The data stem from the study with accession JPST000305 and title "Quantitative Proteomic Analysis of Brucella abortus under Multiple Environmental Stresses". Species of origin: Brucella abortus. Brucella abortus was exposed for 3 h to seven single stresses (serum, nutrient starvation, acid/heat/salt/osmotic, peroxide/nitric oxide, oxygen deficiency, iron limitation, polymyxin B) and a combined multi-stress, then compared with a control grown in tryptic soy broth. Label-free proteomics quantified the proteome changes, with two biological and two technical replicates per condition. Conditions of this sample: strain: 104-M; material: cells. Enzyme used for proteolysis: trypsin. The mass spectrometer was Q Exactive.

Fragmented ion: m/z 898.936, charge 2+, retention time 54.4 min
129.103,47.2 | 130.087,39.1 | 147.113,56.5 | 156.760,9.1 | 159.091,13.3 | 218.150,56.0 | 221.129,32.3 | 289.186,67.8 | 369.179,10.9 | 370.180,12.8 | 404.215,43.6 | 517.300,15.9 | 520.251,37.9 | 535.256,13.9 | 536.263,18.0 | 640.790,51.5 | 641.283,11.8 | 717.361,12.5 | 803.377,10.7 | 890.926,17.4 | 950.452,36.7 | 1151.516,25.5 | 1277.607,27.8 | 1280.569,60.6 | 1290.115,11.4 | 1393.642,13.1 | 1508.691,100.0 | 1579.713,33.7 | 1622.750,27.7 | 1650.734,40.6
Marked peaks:
ion	m/z
y1	147.113
y2	218.150
y3	289.186
y4	404.215
y5	517.300
y11	1277.607
y12(2+)	717.361
b4	520.251
b6	803.377
b7	950.452
b9	1151.516
b10	1280.569
b10(2+)	640.790
b11	1393.642
b12	1508.691
b13	1579.713
b14	1650.734
y1-18	129.103
y1-17	130.087
a2	221.129
a14	1622.750
imm W	159.091
Match: TFDRPWFSNEIDAAK
Probability correct: 99%
Close rivals: none close
Modified residues: none | Elemental formula: C82H117N21O25 | Explained intensity: 89% | Source protein: Xylose isomerase (xylA, Q57EI4) | Protein positions: 65-79 | Precursor neutral mass: 1795.857 Da | Residues whose order the peaks leave open: T1-D3, P5-W6, S8-N9